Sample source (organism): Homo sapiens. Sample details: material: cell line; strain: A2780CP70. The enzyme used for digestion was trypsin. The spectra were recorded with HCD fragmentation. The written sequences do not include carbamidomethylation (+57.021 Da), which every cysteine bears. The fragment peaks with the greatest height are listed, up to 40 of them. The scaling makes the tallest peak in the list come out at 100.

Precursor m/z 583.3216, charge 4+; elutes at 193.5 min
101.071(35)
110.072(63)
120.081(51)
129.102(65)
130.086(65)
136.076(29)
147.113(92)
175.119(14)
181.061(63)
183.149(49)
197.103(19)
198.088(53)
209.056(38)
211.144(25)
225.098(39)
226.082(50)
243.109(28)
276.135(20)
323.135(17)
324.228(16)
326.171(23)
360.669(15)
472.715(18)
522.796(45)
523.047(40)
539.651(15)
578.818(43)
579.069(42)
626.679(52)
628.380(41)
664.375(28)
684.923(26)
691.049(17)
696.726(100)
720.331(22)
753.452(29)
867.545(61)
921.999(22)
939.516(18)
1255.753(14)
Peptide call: QNPLDEQHIFQLPVRPTAVK
ID confidence: fairly confident, 90%
Molecular formula: C105H168N30O30
Calculated monoisotopic mass: 2329.2543 Da
Mass error: +1.3 ppm
Share of listed intensity explained: 80%
Bond coverage: 8 of 19
From protein: Protein zwilch homolog (ZWILCH, Q9H900)
Organism: Homo sapiens
Measured neutral mass: 2329.257 Da
Peak identities:
| m/z | ion |
|---|---|
| 101.071 | a1 |
| 110.072 | H immonium |
| 120.081 | F immonium |
| 129.102 | y1-H2O |
| 130.086 | y1-NH3 |
| 147.113 | y1 |
| 183.149 | internal-PL-CO |
| 211.144 | internal-PL |
| 225.098 | b2-H2O |
| 226.082 | b2-NH3 |
| 243.109 | b2 |
| 276.135 | internal-FQ |
| 323.135 | b3-NH3 |
| 326.171 | internal-PLD |
| 472.715 | b8-H2O++ |
| 522.796 | y18++++ |
| 523.047 | y18++++ 13C |
| 578.818 | precursor-H2O++++ |
| 579.069 | precursor-NH3++++ |
| 626.679 | y16+++ |
| 628.380 | y11++ |
| 664.375 | y17+++ |
| 684.923 | y12++ |
| 696.726 | y18+++ |
| 720.331 | internal-PLDEQH |
| 753.452 | y13++ |
| 867.545 | y8 |
| 939.516 | y16++ |
| 1255.753 | y11 |